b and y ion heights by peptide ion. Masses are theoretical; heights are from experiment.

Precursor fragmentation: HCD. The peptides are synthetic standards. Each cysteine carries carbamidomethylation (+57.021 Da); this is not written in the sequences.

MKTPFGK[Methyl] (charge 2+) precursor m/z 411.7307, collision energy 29
161.128 (4) = y1 | 218.150 (16) = y2 | 231.639 (2) = y4++ |
260.143 (29) = b2 | 346.211 (7) = y6++ | 361.190 (14) = b3 |
365.218 (12) = y3 | 462.271 (85) = y4 | 563.319 (100) = y5 |
691.414 (24) = y6

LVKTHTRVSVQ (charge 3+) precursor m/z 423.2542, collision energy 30
147.076 (100) = y1 | 213.160 (27) = b2 | 413.730 (20) = y7++ |
464.254 (11) = y8++ | 511.809 (79) = b9++ | 528.301 (65) = y9++ |
561.343 (44) = b10++ | 577.836 (58) = y10++ | 689.394 (23) = y6 |
826.453 (14) = y7 | 927.501 (28) = y8

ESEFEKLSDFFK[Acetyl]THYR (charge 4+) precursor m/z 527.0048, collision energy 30
175.119 (16) = y1 | 217.082 (13) = b2 | 238.124 (6) = y3++ |
288.648 (10) = y4++ | 338.182 (30) = y2 | 347.515 (11) = y7+++ |
373.701 (27) = y5++ | 447.235 (71) = y6++ | 475.241 (29) = y3 |
493.193 (1) = b4 | 495.261 (46) = y11+++ | 520.769 (87) = y7++ |
538.275 (19) = y12+++ | 576.289 (82) = y4 | 578.283 (65) = y8++ |
587.298 (88) = y13+++ | 621.799 (100) = y9++ | 630.312 (19) = y14+++ |
659.323 (16) = y15+++ | 678.341 (51) = y10++ | 742.388 (22) = y11++ |
746.394 (46) = y5 | 806.910 (7) = y12++ | 880.444 (3) = y13++ |
893.463 (23) = y6 | 1155.558 (1) = y8 | 1242.590 (2) = y9

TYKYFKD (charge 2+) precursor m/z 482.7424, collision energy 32
134.045 (15) = y1 | 262.140 (71) = y2 | 265.118 (18) = b2 |
350.687 (8) = y5++ | 393.213 (5) = b3 | 409.208 (52) = y3 |
416.224 (5) = b6++ | 432.219 (18) = y6++ | 556.277 (26) = b4 |
572.271 (57) = y4 | 700.366 (100) = y5 | 703.345 (13) = b5 |
863.430 (14) = y6

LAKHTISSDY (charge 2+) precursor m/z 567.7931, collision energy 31
182.081 (64) = y1 | 185.128 (13) = b2 | 297.108 (51) = y2 |
313.223 (2) = b3 | 332.711 (3) = b6++ | 376.227 (6) = b7++ |
384.140 (8) = y3 | 419.743 (8) = b8++ | 450.282 (5) = b4 |
471.172 (13) = y4 | 475.733 (7) = y8++ | 477.256 (100) = b9++ |
511.251 (11) = y9++ | 551.330 (21) = b5 | 584.256 (3) = y5 |
664.414 (26) = b6 | 685.304 (2) = y6 | 822.363 (8) = y7 |
838.478 (7) = b8 | 950.458 (11) = y8 | 953.505 (24) = b9 |
1021.495 (8) = y9

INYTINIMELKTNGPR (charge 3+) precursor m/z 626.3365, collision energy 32
175.119 (30) = y1 | 228.134 (100) = b2 | 272.172 (9) = y2 |
443.236 (10) = y4 | 523.277 (30) = y9++ | 544.284 (34) = y5 |
579.819 (18) = y10++ | 636.840 (46) = y11++ | 672.379 (23) = y6 |
693.382 (58) = y12++ | 743.906 (49) = y13++ | 785.463 (24) = y7 |
825.438 (54) = y14++ | 882.459 (40) = y15++ | 914.505 (34) = y8 |
1045.546 (58) = y9 | 1158.630 (19) = y10 | 1272.673 (27) = y11 |
1385.757 (6) = y12

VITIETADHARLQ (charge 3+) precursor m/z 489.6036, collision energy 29
147.076 (4) = y1 | 213.160 (29) = b2 | 260.160 (3) = y2 |
312.682 (4) = y5++ | 314.207 (4) = b3 | 370.196 (2) = y6++ |
405.714 (3) = y7++ | 416.262 (5) = y3 | 456.238 (17) = y8++ |
487.299 (8) = y4 | 520.760 (32) = y9++ | 577.302 (20) = y10++ |
624.358 (12) = y5 | 627.826 (100) = y11++ | 684.367 (10) = y12++ |
739.385 (8) = y6 | 810.422 (7) = y7 | 911.469 (10) = y8 |
1040.512 (15) = y9